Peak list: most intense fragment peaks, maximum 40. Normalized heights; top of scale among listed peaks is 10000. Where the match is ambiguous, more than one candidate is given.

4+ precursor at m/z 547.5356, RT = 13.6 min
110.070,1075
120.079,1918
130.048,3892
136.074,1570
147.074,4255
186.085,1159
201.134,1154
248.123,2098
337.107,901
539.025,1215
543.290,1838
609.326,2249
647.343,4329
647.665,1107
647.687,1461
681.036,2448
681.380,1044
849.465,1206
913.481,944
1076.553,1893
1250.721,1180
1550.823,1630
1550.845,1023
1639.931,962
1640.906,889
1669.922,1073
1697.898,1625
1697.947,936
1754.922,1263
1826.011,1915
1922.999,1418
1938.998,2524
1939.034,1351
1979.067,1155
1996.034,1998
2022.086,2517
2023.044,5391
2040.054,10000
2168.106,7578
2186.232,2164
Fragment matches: b16-H2O at 2023.04 | b15+++ at 647.34 | y1 at 147.07 | y1-NH3 at 130.05 | b16+++ at 681.04 | b14+++ at 609.33 | y2 at 248.12 | immonium F at 120.08 | b14 at 1826.01 | precursor-NH3++++ at 543.29 | b12 at 1550.82 | b13 at 1697.90 | immonium Y at 136.07 | b15+++ isotope at 647.69 | b15-NH3 at 1923.00 | b13++ at 849.47 | b10 at 1250.72 | b2 at 186.09 | immonium H at 110.07 | a13 at 1669.92 | b6-NH3 at 681.38 | b14++ at 913.48
Ranking:
1) GQDKIRPLWRHYFQNTQ [0.90]
Mods: none | Theoretical neutral mass: 2186.1134 Da | Precursor mass error: -0.0 ppm | Neutral mass: 2186.113 Da | Order not fixed by the main ion series: G1-Q2, D3-R10, H11-Y12

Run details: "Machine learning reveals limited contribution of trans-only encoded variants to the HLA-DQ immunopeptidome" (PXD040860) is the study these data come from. In terms of species, the sample is from Homo sapiens. Experimental condition: run type: fraction series; strain: IHW09060; material: HLA-homozygous B lymphoblastoid cells; medium: RPMI with 15% fetal bovine serum and sodium pyruvate; extract: HLA-DQ-bound peptides (SPVL3 antibody affinity eluate); fraction: RP-HPLC fraction 21. The spectra come from peptides that were not subjected to protease digestion. Recorded on TripleTOF 5600.